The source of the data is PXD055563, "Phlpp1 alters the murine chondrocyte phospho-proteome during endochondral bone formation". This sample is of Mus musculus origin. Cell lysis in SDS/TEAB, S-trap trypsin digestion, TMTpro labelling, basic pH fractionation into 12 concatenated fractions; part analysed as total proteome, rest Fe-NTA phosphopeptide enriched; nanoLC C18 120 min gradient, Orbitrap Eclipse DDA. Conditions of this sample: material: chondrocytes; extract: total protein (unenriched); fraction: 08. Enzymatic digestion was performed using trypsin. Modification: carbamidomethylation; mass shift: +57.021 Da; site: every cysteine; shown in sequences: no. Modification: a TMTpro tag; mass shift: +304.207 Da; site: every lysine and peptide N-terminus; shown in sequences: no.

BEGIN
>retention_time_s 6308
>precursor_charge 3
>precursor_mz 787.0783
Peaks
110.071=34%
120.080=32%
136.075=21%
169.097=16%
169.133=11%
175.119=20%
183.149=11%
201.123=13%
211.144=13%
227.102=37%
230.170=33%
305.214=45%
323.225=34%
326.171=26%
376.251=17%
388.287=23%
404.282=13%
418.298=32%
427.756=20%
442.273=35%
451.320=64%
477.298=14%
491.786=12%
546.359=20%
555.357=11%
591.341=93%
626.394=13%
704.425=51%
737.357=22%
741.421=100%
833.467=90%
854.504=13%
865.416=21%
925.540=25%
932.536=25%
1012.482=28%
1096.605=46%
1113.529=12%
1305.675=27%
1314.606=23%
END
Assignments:
- y1, 175.12
- y6, 737.36
- y7, 865.42
- y8, 1012.48
- y9, 1113.53
- y11, 1314.61
- b1, 376.25
- b2, 477.30
- b3, 591.34
- b4, 704.43
- b5, 833.47
- b6, 932.54
- F immonium, 120.08
- whole tag, 305.21
ID: ATNIEVLSNTFQFTNEAR - 0.99
Modified residues: only the fixed ones; Elemental formula: C97[13C]7H164N26[15N]2O34; Monoisotopic mass: 2358.2140 Da; Precursor mass error: -0.4 ppm; Cleavages seen: 12 of 17; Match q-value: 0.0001; Species: Mus musculus; Residues whose order the peaks leave open: S8-N9, F13-A17